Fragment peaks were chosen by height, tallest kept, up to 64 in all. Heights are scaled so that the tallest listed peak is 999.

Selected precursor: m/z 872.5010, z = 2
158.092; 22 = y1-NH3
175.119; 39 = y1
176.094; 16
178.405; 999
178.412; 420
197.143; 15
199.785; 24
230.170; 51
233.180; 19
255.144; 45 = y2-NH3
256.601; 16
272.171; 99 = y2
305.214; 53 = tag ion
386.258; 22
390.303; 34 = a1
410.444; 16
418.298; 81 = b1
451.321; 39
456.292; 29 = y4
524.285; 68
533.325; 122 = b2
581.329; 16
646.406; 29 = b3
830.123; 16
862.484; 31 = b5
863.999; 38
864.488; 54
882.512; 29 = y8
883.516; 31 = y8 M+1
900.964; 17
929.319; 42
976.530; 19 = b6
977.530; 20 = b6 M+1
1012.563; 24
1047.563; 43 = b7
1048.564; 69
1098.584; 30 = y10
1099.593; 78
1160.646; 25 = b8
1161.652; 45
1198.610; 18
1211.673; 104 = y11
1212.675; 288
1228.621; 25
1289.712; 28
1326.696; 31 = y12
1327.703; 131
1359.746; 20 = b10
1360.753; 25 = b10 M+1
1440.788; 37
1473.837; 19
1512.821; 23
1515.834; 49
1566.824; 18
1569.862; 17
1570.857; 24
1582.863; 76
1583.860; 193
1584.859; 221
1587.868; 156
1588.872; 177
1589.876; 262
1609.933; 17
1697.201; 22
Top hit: (tmtpro)-LDLSENAIQAIPR (very strong)
Modified residues: a TMTpro tag on the N-terminus | Calculated monoisotopic mass: 1742.9851 Da | Precursor mass error: +1.3 ppm | Share of listed intensity explained: 20% | Stretches of unproven order: S4-E5

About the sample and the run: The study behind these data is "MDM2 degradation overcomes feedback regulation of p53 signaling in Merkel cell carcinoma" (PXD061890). The biological source of the sample is Homo sapiens. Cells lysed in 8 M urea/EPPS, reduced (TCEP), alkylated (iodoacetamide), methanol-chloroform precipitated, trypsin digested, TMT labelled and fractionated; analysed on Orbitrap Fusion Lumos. Protease: trypsin. The fragmentation method was HCD, and the measurements were made on Orbitrap Fusion Lumos.